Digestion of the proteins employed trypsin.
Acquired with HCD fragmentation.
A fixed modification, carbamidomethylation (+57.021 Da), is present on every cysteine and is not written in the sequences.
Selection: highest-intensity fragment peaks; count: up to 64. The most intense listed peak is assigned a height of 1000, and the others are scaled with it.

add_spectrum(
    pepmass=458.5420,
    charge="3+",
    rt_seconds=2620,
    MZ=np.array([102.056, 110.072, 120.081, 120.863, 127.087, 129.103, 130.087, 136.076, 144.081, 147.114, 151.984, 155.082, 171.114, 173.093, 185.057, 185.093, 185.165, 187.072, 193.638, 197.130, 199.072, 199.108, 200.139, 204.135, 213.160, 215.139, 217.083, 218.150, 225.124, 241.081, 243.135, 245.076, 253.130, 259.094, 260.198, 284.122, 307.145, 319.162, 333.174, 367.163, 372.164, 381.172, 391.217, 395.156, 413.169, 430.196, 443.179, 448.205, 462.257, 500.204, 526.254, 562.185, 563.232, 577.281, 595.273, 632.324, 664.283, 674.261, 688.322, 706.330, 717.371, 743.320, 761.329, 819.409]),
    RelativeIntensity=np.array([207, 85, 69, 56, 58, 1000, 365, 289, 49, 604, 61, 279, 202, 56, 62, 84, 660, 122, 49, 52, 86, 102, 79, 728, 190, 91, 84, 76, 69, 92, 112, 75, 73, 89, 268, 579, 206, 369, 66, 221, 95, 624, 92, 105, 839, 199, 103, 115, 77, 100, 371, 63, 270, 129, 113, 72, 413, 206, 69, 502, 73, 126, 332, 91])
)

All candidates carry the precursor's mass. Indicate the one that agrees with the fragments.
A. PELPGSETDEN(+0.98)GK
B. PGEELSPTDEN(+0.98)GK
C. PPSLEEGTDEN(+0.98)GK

B
How many b and y ions match? 6 for A, 12 for B and 6 for C.

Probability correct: 99%
Annotation: 147.114 y1 | 204.135 y2 | 319.162 y3 | 448.205 y4 | 563.232 y5 | 664.283 y6 | 761.329 y7 | 381.172 y7++ | 155.082 b2 | 284.122 b3 | 413.169 b4 | 526.254 b5 | 129.103 y1-H2O | 130.087 y1-NH3 | 430.196 y4-H2O | 743.320 y7-H2O | 372.164 y7-H2O++ | 395.156 b4-H2O | 595.273 b6-H2O | 127.087 a2 | 171.114 int(PT-CO) | 185.093 int(SP) | 187.072 int(GE) | 199.072 int(TD-H2O) | 199.108 int(PT) | 215.139 int(EL-CO) | 217.083 int(TD) | 225.124 int(EL-H2O) | 241.081 int(EE-H2O) | 243.135 int(EL) | 245.076 int(DE) | 259.094 int(EE) | 443.179 int(PTDE) | 102.056 imm E